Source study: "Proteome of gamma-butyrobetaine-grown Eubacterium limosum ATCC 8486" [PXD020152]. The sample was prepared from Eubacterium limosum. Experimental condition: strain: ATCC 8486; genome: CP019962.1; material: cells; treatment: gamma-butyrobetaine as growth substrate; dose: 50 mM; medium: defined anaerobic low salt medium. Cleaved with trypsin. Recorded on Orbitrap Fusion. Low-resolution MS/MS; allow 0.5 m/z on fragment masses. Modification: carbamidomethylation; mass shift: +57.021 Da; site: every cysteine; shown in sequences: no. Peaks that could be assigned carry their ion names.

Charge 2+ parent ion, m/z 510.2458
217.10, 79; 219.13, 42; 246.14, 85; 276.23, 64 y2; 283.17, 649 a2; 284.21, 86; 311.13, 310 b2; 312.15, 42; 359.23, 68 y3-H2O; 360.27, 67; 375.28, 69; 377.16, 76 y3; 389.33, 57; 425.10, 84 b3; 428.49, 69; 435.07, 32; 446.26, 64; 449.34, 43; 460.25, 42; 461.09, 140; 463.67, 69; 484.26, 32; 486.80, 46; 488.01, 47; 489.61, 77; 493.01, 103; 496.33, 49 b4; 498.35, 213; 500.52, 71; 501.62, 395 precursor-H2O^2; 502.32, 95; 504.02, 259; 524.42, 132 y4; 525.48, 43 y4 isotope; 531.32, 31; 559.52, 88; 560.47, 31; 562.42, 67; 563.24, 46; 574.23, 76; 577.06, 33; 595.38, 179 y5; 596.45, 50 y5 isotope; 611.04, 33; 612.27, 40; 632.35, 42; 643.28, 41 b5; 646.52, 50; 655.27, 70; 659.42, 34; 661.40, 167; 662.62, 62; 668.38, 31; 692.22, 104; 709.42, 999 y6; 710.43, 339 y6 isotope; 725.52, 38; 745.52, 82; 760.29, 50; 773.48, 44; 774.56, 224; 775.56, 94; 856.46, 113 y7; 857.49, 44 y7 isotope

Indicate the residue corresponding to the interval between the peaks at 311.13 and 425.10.
Here the gap is 113.97, a match for asparagine (N) with its residue mass of 114.04.

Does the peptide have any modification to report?
No reportable modification.

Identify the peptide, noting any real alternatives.
YFNAFTEK 99%

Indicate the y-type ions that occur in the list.
y2, y3, y4, y5, y6 and y7.

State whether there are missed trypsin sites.
There are none.